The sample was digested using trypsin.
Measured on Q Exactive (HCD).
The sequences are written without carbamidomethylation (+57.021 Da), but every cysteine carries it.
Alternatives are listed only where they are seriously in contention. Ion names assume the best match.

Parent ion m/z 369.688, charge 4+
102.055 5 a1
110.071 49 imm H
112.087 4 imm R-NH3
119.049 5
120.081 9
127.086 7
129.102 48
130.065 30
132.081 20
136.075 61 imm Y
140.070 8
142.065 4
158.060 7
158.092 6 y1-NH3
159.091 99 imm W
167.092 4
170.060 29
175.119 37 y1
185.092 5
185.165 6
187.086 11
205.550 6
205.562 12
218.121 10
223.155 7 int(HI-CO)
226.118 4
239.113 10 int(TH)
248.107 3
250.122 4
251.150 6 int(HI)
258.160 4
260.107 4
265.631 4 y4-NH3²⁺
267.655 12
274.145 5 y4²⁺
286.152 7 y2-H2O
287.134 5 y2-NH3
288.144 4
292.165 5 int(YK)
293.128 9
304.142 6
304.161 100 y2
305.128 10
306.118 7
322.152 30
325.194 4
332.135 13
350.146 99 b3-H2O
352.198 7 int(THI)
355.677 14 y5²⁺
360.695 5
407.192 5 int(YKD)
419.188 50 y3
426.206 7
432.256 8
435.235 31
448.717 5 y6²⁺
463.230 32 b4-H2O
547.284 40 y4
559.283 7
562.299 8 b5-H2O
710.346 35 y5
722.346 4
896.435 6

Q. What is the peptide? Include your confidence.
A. ETHIVWYKDER
Reliability: confident
Other candidates: none close

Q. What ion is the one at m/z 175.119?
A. The peak at m/z 175.119 is assigned to y1, which represents the last residue (R), charge 1+.

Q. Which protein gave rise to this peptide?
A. Myomesin-1 (Myom1, Q62234), residues 1368 to 1378.

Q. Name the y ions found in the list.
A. y1, y2, y3, y4, y5 and y6.

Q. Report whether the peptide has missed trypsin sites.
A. 1, namely after K8.